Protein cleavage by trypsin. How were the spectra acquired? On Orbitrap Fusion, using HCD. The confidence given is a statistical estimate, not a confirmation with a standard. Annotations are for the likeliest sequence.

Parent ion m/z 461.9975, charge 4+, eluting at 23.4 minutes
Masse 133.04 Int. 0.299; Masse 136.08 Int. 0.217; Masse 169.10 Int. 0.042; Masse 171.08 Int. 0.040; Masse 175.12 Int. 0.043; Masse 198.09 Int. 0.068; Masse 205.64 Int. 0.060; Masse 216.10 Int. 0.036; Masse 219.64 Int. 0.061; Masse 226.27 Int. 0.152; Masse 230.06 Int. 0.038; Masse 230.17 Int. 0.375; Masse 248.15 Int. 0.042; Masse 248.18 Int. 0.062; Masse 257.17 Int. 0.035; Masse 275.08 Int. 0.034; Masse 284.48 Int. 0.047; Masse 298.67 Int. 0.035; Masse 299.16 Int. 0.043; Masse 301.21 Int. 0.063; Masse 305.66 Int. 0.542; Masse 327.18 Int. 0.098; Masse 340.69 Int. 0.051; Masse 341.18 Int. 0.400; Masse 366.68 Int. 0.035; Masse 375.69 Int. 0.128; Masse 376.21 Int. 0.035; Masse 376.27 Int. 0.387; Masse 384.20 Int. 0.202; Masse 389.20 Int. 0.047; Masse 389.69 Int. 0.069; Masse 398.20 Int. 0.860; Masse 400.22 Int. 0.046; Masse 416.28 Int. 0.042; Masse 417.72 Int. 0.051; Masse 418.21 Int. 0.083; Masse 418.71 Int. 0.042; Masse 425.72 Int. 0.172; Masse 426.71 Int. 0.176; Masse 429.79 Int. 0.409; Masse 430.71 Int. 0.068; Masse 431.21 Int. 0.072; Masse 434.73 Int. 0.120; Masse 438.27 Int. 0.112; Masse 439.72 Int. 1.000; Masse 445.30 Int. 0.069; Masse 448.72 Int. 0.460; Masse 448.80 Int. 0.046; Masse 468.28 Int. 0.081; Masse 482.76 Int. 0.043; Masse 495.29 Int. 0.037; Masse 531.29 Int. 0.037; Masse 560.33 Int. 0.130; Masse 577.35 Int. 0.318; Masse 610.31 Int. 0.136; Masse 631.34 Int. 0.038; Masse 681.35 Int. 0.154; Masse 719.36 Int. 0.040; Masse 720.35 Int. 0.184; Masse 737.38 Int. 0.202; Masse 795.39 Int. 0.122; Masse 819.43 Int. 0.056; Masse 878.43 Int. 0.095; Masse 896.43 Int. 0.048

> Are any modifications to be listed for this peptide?
Yes, this peptide has a TMT 6/10/11-plex tag on the N-terminus, carbamidomethylation on C10 and a TMT 6/10/11-plex tag on K13.

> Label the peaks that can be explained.
133.04: immonium C(cam); 198.09: internal NT-H2O; 216.10: internal NT; 219.64: b2(2+); 230.17: cleaved tag; 248.15: b3(2+); 275.08: internal C(cam)N; 301.21: b1; 305.66: b4(2+); 341.18: b5(2+); 376.27: y1; 389.20: b6-H2O(2+); 389.69: b6-NH3(2+); 398.20: b6(2+); 400.22: internal ANTI; 438.27: b2; 439.72: b7-H2O(2+); 445.30: y2-H2O; 448.72: b7(2+); 495.29: b3; 560.33: y3-NH3; 577.35: y3; 610.31: b4; 681.35: b5; 720.35: y4-NH3; 737.38: y4; 795.39: b6; 819.43: y5-NH3; 878.43: b7-H2O

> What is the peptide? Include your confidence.
#1 (tmt)-AHGDANTIVC(cam)NSK(tmt) (0.99)